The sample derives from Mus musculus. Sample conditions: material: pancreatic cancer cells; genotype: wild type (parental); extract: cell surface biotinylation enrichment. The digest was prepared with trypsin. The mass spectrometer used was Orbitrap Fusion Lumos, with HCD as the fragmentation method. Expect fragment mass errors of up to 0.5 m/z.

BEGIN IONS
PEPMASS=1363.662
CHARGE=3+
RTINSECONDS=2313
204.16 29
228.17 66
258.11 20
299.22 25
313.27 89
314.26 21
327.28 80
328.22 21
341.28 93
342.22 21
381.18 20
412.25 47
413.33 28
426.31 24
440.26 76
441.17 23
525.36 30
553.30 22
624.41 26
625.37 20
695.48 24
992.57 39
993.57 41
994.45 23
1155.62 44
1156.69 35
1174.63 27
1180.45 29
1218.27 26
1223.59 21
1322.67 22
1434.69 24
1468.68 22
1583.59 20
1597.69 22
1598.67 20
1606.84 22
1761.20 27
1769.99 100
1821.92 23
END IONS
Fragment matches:
228.17: b3
258.11: y2-NH3
341.28: b4
440.26: b5
441.17: b5 iso1
525.36: a6
553.30: b6
624.41: y5
695.48: y6
992.57: y9
1155.62: y10
1156.69: y10 iso1
1597.69: b28++
Putative IDs:
1. LGGIVLPNDGQCHLENNVYTMSHYYDYPSIAHLVQK (90%)
Modifications: none
Monoisotopic mass: 4087.9561 Da
Explained intensity: 37%
Backbone bonds with an ion: 9 of 35
From protein: Integrin beta-1 (Itgb1, P09055)
Protein positions: 290-325
Stretches of unproven order: L1-G3, P7-D26, S29-I30, H32-K36